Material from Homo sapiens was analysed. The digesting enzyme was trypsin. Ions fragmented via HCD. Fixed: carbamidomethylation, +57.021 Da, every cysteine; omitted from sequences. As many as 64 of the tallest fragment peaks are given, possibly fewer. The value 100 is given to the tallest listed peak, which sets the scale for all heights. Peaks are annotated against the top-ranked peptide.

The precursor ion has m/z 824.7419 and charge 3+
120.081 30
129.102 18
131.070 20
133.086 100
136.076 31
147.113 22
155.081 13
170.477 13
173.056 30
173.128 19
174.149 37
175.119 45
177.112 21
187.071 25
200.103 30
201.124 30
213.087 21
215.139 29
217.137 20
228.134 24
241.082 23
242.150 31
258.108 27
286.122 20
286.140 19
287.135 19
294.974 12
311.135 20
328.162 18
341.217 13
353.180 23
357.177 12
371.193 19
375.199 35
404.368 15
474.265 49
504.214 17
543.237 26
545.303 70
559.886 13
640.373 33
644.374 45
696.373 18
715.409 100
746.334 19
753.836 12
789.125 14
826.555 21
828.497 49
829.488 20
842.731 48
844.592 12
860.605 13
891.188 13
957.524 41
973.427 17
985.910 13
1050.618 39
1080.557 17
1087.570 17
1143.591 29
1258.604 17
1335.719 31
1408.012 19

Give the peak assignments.
175.119 (y1 +R), 375.199 (y3 +AE), 474.265 (y4 +V), 545.303 (y5 +A), 644.374 (y6 +V), 715.409 (y7 +A), 828.497 (y8 +L), 957.524 (y9 +E), 1143.591 (y11 +GE), 173.056 (b1 +[+43.0058]-E), 286.140 (b2 +L), 543.237 (b4 +QE), 287.135 (y2-NH3), 242.150 (internal AVA), 328.162 (internal QAQ), 341.217 (internal AVAV), 353.180 (internal LQE-H2O), 371.193 (internal LQE)

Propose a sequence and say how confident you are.
* [+43.0058]-ELQEMVQAQAASGEELAVAVAER (confident)

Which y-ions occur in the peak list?
y1, y3, y4, y5, y6, y7, y8, y9 and y11.

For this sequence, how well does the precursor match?
The calculated m/z comes out at 824.7393, for an error of +3.1 ppm.